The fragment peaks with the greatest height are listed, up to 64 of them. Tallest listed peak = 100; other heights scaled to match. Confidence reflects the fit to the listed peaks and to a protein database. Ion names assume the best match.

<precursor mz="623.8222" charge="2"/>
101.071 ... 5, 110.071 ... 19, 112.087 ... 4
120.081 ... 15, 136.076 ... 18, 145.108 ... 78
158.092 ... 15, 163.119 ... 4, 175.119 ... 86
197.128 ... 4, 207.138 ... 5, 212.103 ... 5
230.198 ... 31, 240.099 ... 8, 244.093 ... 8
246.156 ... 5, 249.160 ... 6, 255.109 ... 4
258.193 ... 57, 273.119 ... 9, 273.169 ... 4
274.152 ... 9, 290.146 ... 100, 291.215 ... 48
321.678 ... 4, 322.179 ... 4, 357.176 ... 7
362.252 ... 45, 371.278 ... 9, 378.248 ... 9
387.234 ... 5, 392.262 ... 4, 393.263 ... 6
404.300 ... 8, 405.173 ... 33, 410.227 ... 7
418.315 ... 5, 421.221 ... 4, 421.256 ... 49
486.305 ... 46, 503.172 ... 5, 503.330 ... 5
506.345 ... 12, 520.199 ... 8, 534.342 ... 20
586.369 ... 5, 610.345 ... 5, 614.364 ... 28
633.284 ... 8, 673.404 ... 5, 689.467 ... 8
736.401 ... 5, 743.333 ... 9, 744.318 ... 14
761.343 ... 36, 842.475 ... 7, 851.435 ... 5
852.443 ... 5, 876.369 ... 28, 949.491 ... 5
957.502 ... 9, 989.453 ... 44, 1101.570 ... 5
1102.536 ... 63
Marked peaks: 101.071 [Q immonium]; 112.087 [R-NH3 immonium]; 145.108 [cleaved tag]; 158.092 [y1-NH3]; 175.119 [y1]; 230.198 [a1]; 244.093 [int. DQ]; 258.193 [b1]; 273.119 [y2-NH3]; 290.146 [y2]; 357.176 [int. LDQ]; 371.278 [b2]; 405.173 [y3]; 486.305 [b3]; 503.172 [y4-NH3]; 520.199 [y4]; 586.369 [a4]; 614.364 [b4]; 633.284 [y5]; 743.333 [y6-H2O]; 744.318 [y6-NH3]; 761.343 [y6]; 842.475 [b6]; 876.369 [y7]; 957.502 [b7]; 989.453 [y8]
Hits:
1) (itraq4)-LLDQIDDDR | 99%
Mods: an iTRAQ 4-plex tag on the N-terminus | Formula: C49[13C]3H87N14[15N]O20 | Monoisotopic mass: 1245.6323 Da | Error: -2.0 ppm | Share of listed intensity explained: 60% | Backbone bonds with an ion: 8 of 8 | Precursor neutral mass: 1245.630 Da

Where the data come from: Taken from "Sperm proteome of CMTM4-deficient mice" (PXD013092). The sample originates from Mus musculus. The sample was digested using trypsin. Instrument = Q Exactive.